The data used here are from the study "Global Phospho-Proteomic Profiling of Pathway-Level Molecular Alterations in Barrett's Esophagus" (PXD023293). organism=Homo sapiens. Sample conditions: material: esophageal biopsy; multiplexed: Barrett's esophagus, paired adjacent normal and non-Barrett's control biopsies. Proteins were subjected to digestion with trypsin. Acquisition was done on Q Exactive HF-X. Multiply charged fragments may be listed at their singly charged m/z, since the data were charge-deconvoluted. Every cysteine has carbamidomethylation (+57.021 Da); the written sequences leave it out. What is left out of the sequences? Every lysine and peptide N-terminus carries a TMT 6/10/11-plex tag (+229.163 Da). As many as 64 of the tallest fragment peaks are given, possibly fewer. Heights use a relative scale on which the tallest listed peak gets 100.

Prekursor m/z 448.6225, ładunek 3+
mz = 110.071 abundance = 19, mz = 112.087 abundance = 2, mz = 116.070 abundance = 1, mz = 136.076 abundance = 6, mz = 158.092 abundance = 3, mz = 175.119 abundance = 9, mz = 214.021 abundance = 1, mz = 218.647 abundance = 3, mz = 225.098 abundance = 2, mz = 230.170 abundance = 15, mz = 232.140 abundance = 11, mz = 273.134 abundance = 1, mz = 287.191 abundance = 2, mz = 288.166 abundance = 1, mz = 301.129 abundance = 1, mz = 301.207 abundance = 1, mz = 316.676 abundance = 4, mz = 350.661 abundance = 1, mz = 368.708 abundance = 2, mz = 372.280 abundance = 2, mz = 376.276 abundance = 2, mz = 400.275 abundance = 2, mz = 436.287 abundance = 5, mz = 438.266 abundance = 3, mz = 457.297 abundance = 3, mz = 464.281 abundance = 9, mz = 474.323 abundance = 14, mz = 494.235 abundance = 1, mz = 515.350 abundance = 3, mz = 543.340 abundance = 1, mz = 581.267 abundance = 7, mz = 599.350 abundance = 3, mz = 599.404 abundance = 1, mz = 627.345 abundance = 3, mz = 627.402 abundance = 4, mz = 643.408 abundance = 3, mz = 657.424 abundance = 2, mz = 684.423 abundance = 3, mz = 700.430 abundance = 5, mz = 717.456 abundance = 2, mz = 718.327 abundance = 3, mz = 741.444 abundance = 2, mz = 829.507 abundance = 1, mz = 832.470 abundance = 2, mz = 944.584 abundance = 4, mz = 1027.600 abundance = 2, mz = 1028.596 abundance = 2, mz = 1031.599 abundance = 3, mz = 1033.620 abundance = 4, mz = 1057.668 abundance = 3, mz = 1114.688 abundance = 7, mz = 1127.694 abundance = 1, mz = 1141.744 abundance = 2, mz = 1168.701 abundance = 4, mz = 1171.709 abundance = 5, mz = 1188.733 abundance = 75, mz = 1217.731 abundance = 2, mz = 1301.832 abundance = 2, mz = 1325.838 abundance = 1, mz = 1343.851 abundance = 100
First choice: GLGVQAGRK
Certainty: 90%
Calculated monoisotopic mass: 1342.8451 Da; Precursor mass error: +0.5 ppm; Measured neutral mass: 1342.846 Da
Assigned peaks: y1 (376.276); y7 (944.584); y8 (1057.668); b1 (287.191); b2 (400.275); b3 (457.297); b5 (684.423); y2-NH3 (515.350); y4-NH3 (643.408); y7-NH3^2+ (464.281); a2 (372.280); prec (1343.851); imm. R-NH3 (112.087); whole tag (230.170)